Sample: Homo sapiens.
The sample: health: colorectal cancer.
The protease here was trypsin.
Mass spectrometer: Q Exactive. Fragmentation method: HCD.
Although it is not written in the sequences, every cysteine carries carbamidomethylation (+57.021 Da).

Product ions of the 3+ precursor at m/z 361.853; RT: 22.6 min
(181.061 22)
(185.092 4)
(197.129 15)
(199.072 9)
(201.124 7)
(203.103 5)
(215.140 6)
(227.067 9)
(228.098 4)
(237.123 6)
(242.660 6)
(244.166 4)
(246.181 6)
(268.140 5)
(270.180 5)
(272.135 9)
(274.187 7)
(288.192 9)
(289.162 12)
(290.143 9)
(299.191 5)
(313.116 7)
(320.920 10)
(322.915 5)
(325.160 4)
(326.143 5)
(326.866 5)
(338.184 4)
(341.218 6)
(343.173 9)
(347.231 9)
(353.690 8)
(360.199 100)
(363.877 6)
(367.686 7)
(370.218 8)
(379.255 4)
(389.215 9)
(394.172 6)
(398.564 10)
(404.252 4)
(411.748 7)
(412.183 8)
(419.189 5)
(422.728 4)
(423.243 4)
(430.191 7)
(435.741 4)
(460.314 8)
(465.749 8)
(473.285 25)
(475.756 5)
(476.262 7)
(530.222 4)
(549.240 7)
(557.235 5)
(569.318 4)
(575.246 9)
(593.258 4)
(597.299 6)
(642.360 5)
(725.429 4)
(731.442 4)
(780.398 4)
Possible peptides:
#1 TTTGSYIANR - near certain
Mods: none
Calculated mass: 1082.5356 Da
Matched intensity: 33%
Bond coverage: 5 of 9
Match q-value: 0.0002
Protein match: Proteasome subunit beta type-6 (PSMB6, P28072)
Location: 54-63
Precursor neutral mass: 1082.537 Da
Order taken from the database: G4-Y6, N9-R10
Peak labels: 289.162 [y2 +NR], 360.199 [y3 +A], 473.285 [y4 +I], 780.398 [y7 +GSY], 203.103 [b2 +TT], 272.135 [y2-NH3], 343.173 [y3-NH3], 185.092 [b2-H2O], 430.191 [b5-H2O], 593.258 [b6-H2O]